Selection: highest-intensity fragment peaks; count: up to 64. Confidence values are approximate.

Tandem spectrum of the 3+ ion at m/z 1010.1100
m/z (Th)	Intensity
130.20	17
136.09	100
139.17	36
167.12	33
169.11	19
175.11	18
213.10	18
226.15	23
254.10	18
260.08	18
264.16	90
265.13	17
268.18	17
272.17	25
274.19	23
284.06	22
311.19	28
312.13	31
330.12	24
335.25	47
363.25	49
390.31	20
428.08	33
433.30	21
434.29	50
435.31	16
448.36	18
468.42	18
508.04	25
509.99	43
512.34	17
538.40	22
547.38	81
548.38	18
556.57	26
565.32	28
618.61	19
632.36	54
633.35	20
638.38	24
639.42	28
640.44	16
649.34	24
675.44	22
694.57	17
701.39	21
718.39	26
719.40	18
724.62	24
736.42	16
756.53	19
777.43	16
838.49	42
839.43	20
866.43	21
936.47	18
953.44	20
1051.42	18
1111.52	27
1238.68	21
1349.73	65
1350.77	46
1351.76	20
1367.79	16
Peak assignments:
- y(2), 260.08
- y(4), 448.36
- y(5)++, 268.18
- y(6), 632.36
- y(8), 936.47
- y(7)-H3PO4, 701.39
- y(8)-H3PO4, 838.49
- y(13)-H3PO4, 1349.73
- y(13)-H3PO4++, 675.44
- b(2)-H3PO4, 167.12
- b(3)-H3PO4, 264.16
- b(4)-H3PO4, 363.25
- b(5)-H3PO4, 434.29
- b(6)-H3PO4, 565.32
- b(9)-H3PO4, 866.43
- b(12)-H3PO4, 1111.52
- b(24)-H2O++, 1238.68
- y(9)-H3PO4 or b(10)-H3PO4, 953.44
- y(9) or b(10), 1051.42
- b(5)-H3PO4 isotope, 435.31
- y(6) isotope, 633.35
- y(8)-H3PO4 isotope, 839.43
Candidates:
1) S[Phospho]PPVAMETASTGMAAVPDALDHS[Phospho]PSSTLK [0.90]
Molecular formula: C121H200N32O50P2S2; Monoisotopic mass: 3027.3008 Da; Precursor error: +2.4 ppm; Intensity explained: 38%; Bond coverage: 5 of 28; Neutral mass: 3027.308 Da

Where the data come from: The sample was obtained from Mus musculus. Data acquired on Orbitrap Fusion Lumos. Fragment masses are of low resolution, good to about 0.5 m/z.